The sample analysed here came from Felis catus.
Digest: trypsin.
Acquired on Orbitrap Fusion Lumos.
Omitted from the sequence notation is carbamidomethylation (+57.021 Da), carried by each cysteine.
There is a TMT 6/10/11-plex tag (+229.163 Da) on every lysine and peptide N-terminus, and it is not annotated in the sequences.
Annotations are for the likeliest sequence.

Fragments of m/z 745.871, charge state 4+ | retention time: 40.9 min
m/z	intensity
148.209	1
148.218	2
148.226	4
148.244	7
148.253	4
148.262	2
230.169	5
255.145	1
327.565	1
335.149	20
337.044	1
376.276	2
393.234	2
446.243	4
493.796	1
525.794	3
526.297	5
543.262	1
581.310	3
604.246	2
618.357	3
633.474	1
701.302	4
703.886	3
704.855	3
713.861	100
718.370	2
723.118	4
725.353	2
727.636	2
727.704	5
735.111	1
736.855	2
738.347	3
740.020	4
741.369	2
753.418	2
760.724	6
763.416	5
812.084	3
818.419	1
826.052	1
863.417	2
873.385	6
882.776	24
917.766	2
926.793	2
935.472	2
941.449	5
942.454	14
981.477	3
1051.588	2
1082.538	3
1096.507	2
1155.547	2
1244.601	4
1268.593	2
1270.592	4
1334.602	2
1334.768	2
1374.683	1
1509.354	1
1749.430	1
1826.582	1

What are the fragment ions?
335.149	y2+ +CR
604.246	y5+ +GPD
701.302	y6+ +P
543.262	y9++ +REV
873.385	y15++
740.020	y17+++ +KD
863.417	y21+++
393.234	b1+ +Y
763.416	b5+
618.357	b7++ +KD
703.886	b9++ +GN
753.418	b10++ +V
727.704	b15+++
760.724	b16+++ +V
812.084	b18+++ +PG
882.776	b20+++ +PD
1082.538	b15-NH3++
741.369	precursor-H2O++++
230.169	whole tag

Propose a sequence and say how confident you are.
YLAADKDGNVTCEREVPGPDCR
Certainty: 99%
Could also be: n/a

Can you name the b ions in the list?
b1, b5, b7, b9, b10, b15, b16, b18 and b20.

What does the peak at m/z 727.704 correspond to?
m/z 727.704 is assigned as b15+++, that is, the first 15 residues (YLAADKDGNVTCERE), charge 3+.

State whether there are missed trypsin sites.
2, C-terminal to K6 and R14.